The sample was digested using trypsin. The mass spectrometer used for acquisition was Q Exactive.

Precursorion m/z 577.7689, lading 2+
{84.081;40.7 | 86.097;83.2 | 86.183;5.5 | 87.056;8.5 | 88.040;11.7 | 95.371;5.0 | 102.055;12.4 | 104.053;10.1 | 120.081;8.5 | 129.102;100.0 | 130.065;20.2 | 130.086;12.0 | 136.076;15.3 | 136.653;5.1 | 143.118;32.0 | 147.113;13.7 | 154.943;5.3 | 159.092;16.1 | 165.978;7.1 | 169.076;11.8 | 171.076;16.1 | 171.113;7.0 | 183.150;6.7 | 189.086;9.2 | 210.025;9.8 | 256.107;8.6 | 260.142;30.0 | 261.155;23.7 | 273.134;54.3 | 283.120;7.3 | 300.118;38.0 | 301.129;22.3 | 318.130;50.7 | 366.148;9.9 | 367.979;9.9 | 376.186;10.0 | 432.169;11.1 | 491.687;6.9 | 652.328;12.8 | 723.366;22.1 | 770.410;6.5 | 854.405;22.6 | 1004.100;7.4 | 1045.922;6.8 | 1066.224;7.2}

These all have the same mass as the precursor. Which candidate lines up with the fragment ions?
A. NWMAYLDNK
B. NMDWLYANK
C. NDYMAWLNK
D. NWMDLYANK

Candidate A. The number of matched b and y ions is 8 for A, 2 for B, 2 for C and 6 for D.

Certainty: high, 99%
Labelled peaks: y1 = 147.113, y2 = 261.155, y3 = 376.186, y5 = 652.328, y6 = 723.366, y7 = 854.405, b2 = 301.129, b3 = 432.169, y1-H2O = 129.102, y1-NH3 = 130.086, b2-H2O = 283.120, a1 = 87.056, a2 = 273.134, int. MAY = 366.148, imm K-NH3 = 84.081, imm L/I = 86.097, imm D = 88.040, imm M = 104.053, imm Y = 136.076, imm W = 159.092